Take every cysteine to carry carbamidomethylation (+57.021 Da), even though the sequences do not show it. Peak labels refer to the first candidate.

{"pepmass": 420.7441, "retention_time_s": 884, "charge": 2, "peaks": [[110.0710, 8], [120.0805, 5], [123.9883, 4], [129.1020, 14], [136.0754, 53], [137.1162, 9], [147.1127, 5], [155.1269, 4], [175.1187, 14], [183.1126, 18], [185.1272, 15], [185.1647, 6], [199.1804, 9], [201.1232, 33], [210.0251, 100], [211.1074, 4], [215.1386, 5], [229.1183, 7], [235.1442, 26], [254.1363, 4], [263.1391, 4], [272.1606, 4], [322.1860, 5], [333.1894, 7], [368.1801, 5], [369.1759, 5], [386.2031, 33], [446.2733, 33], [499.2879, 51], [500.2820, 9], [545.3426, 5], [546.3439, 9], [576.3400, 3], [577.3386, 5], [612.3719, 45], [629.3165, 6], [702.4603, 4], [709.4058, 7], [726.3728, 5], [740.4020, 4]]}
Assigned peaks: 185.13 y1; 272.16 y2; 386.20 y3; 499.29 y4; 612.37 y5; 229.12 b2; 369.18 y3-NH3; 211.11 b2-H2O; 201.12 a2
Best hit: EVIINSR(+10)
Estimated confidence: almost certain, 99%
Modified residues: a heavy SILAC label on R7
Formula: C29[13C]6H63N7[15N]4O12
Share of listed intensity explained: 34%
Bonds covered: 5 of 6
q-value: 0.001
Source protein: Propionyl-CoA carboxylase alpha chain, mitochondrial (PCCA, P05165)
Location: 487-493
Order not shown by the fragments: E1-V2

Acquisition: The sample was taken from Homo sapiens. The sample: strain: PC-3; material: cells; extract: streptavidin pull-down of APEX-biotinylated proteins; silac mix: light empty-vector APEX control and heavy APEX-G3BP1. Proteins were subjected to digestion with trypsin. Peptides were fragmented with HCD and the spectra were recorded on Orbitrap Fusion Lumos.